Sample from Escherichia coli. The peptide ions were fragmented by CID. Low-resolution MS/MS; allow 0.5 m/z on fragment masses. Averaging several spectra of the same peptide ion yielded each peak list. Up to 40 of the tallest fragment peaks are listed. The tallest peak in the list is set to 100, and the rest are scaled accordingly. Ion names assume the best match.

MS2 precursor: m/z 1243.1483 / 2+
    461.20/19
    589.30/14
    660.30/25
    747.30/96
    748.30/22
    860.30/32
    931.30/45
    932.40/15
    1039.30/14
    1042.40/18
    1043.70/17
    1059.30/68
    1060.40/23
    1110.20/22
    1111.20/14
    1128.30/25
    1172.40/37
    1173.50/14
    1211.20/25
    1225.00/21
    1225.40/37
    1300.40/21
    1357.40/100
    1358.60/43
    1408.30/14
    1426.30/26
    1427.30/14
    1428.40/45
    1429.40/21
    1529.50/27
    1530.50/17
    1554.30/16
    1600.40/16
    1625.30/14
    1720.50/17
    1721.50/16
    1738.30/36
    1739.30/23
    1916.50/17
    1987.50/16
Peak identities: 461.20 [y5] | 589.30 [y6] | 660.30 [y7] | 747.30 [y8] | 748.30 [y8 iso1] | 860.30 [y9] | 931.30 [y10] | 932.40 [y10 iso1] | 1039.30 [b11-H2O] | 1042.40 [y11-NH3] | 1043.70 [y23++] | 1059.30 [y11] | 1060.40 [y11 iso1] | 1110.20 [b12-H2O] | 1128.30 [b12] | 1172.40 [y12] | 1173.50 [y12 iso1] | 1225.40 [b14-NH3 or y13-H2O] | 1300.40 [y14] | 1357.40 [y15] | 1358.60 [y15 iso1] | 1408.30 [b16-H2O] | 1426.30 [b16] | 1427.30 [b16 iso1] | 1428.40 [y16] | 1429.40 [y16 iso1] | 1529.50 [y17] | 1530.50 [y17 iso1] | 1554.30 [b17] | 1600.40 [y18] | 1720.50 [b19-H2O] | 1721.50 [b19-H2O iso1] | 1916.50 [y21]
Putative peptide: IDAVVASNDATAGGAIQALSAQGLSGK
Certainty: almost certain
Alternatives: none in contention
Chemical formula: C104H177N31O39
Calculated monoisotopic mass: 2484.2820 Da
Matched intensity: 87%
Order not shown by the fragments: I1-V4, V5-A6, S7-D9, G14-A15, G23-K27